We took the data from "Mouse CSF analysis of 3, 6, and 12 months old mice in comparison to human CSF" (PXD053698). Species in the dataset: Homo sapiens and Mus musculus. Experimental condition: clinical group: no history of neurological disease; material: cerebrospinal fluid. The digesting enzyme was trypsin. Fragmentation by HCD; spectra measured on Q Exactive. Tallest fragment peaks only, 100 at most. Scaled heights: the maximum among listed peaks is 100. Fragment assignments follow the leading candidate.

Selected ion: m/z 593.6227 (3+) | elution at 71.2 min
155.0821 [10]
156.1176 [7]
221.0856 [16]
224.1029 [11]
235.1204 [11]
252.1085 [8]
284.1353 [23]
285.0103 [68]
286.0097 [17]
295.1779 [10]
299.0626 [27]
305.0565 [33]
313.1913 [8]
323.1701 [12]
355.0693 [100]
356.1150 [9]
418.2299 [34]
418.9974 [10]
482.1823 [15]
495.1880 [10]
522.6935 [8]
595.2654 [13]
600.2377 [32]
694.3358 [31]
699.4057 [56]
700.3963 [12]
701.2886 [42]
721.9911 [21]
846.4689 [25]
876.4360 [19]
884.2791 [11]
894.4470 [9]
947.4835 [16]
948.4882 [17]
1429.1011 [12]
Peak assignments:
m/z 284.1353: y3 +HGA
m/z 600.2377: y6 +SDN
m/z 701.2886: y7 +T
m/z 482.1823: b4
m/z 595.2654: b5 +L
m/z 694.3358: b6 +V
m/z 894.4470: b8 +LS
m/z 876.4360: b8-18
m/z 947.4835: b9-18
m/z 948.4882: b9-18 iso1
Possible peptides:
1. C(+57.02)SPHLVLSALTSDNHGA [probable]
Modified residues: carbamidomethylation on C1
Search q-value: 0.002
Source protein: Hemopexin (HPX, P02790)
Protein positions: 257-273
Protein's organism: Homo sapiens
Order taken from the database: C1-H4, L7-S8, A9-L10, S12-N14, H15-A17